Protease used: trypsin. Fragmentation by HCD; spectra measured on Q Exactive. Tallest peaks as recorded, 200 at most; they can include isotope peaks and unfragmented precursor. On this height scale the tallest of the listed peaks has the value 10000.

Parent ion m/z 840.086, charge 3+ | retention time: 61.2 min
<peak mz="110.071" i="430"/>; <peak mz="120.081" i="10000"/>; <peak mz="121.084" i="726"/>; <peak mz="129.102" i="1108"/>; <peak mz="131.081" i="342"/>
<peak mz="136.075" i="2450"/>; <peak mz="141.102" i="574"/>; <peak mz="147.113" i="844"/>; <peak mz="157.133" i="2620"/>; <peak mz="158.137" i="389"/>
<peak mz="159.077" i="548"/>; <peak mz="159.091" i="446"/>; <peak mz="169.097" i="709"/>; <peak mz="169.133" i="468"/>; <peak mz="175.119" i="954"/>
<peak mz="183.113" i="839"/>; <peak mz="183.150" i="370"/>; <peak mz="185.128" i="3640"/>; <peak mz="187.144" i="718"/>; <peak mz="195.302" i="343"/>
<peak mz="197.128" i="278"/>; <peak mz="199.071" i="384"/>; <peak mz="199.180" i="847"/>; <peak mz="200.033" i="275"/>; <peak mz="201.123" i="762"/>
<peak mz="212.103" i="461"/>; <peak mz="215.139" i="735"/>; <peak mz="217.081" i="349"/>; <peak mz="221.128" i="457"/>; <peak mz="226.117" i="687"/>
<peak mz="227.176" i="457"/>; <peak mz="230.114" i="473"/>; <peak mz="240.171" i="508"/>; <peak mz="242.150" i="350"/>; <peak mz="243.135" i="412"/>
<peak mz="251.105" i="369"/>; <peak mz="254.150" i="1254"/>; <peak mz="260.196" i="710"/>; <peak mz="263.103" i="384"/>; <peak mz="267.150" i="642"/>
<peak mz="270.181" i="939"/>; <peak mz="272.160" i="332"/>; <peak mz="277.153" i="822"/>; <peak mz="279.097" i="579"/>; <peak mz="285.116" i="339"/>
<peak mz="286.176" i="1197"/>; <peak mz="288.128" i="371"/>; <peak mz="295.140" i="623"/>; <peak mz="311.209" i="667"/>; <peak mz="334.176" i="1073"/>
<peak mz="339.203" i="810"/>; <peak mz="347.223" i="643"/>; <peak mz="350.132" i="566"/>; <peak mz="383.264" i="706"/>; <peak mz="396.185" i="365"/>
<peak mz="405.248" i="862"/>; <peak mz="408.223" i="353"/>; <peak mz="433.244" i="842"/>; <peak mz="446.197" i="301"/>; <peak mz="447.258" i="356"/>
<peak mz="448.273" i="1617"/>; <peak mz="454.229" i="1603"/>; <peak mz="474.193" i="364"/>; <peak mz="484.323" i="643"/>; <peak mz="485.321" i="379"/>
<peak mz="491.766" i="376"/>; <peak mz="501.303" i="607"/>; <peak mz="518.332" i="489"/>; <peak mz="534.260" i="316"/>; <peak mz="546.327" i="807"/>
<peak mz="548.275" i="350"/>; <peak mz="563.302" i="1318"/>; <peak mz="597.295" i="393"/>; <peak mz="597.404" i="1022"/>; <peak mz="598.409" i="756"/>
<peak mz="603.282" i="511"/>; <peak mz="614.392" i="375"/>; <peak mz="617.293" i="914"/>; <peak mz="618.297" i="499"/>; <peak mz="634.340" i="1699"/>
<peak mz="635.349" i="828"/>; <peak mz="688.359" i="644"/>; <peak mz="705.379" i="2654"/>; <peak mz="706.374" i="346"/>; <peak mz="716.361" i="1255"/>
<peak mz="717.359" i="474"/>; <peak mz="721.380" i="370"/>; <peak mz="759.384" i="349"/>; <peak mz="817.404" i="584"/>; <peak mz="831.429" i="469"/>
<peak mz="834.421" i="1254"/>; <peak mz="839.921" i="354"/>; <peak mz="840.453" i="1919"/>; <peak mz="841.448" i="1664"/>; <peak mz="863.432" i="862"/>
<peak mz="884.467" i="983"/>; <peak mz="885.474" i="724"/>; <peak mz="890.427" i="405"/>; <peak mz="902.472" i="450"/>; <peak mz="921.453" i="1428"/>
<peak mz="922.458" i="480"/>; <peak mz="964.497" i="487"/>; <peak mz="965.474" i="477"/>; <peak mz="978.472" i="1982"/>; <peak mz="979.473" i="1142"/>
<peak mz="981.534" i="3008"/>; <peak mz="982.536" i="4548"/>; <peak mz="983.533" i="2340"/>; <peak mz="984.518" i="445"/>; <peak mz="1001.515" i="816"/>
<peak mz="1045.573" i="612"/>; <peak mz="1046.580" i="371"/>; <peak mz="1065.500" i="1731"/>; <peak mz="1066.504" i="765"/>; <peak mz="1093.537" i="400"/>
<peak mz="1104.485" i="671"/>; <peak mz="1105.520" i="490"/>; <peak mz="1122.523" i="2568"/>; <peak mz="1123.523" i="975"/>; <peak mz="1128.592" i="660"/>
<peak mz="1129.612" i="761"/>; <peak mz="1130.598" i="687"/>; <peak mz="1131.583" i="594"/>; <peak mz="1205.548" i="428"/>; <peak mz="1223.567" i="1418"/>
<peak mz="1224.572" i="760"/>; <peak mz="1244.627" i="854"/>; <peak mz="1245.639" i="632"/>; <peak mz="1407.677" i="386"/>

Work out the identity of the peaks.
{"147.113": "y1 +K", "260.196": "y2 +L", "347.223": "y3 +S", "448.273": "y4 +T", "563.302": "y5 +D", "634.340": "y6 +A", "705.379": "y7 +A", "834.421": "y8 +E", "921.453": "y9 +S", "978.472": "y10 +G", "1065.500": "y11 +S", "1122.523": "y12 +G", "1223.567": "y13 +T", "890.427": "y17^2", "185.128": "b2 +AL", "286.176": "b3 +T", "902.472": "b9", "1001.515": "b10 +V", "129.102": "y1-H2O", "688.359": "y7-NH3", "817.404": "y8-NH3", "1105.520": "y12-NH3", "1205.548": "y13-H2O", "603.282": "y13-H2O^2", "721.380": "b8-H2O", "1130.598": "b11-H2O", "157.133": "a2", "131.081": "int(TG-CO)", "141.102": "int(PA-CO)", "159.077": "int(TG)", "169.097": "int(PA)", "183.113": "int(SL-H2O)", "187.144": "int(LT-CO)", "197.128": "int(LT-H2O)", "199.071": "int(SE-H2O)", "201.123": "int(SL)", "215.139": "int(LT)", "217.081": "int(SE)", "226.117": "int(PAG)", "242.150": "int(AGL)", "279.097": "int(DY)", "339.203": "int(PAGL)", "454.229": "int(PAGLD)", "617.293": "int(PAGLDY)", "120.081": "immonium F", "136.075": "immonium Y", "121.084": "immonium F+i", "158.137": "a2+i", "618.297": "int(PAGLDY)+i", "635.349": "y6+i", "922.458": "y9+i", "979.473": "y10+i", "1066.504": "y11+i", "1123.523": "y12+i", "1224.572": "y13+i"}

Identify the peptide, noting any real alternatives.
ALTPAGLDYVFFTGSGSEAADTSLK
Chance of being right: 99%